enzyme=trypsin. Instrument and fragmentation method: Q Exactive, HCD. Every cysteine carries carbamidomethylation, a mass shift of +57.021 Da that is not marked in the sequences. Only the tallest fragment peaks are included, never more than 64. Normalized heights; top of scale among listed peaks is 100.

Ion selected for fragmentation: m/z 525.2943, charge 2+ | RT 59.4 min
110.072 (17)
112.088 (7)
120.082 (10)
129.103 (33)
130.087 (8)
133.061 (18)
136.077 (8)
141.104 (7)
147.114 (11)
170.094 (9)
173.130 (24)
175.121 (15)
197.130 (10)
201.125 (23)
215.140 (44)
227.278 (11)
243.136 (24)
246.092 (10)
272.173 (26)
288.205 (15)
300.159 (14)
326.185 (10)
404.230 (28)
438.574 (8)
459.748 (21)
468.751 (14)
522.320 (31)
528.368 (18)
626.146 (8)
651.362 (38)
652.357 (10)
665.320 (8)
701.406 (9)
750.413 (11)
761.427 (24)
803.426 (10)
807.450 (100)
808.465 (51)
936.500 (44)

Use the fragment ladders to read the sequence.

The neutral mass is 1048.574 Da for the 2+ precursor at m/z 525.2943.

Start at 19.018 (water plus a proton) and follow the y series from the C-terminus:
y1 175.121: +156.103 = R
y2 272.173: +97.052 = P
y4 522.320: +250.147 = perhaps H + L/I (order unknown)
y5 651.362: +129.042 = E
y 807.450: +156.088 = perhaps R, or G + V (order unknown)
y 936.500: +129.050 = E
End of the y ladder to MH+: 113.08 = L/I

b fragments, read from the N-terminus, starting with one proton (1.007):
b2 243.136: +242.129 = perhaps E + L/I, or K + N (order unknown)
b3 300.159: +57.023 = G

Across the two ladders, b 300.159 to the complement of y 651.362: 99.07 = V

Combined: LEGVE[gap 250.147]PR. These steps give only the mass of each gap. Any L could be I.

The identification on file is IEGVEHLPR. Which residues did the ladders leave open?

Gap 250.147 -> HL (250.143)
Total: 1048.567 Da calculated, 1048.574 Da from the precursor.

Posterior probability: 0.99
Interpreted peaks:
m/z 110.072: imm. H
m/z 112.088: imm. R-NH3
m/z 175.121: y1+
m/z 215.140: a2+
m/z 243.136: b2+
m/z 272.173: y2+
m/z 300.159: b3+
m/z 326.185: y5++
m/z 404.230: y7++
m/z 459.748: y8-H2O++
m/z 468.751: y8++
m/z 522.320: y4+
m/z 651.362: y5+
m/z 807.450: y7+
m/z 936.500: y8+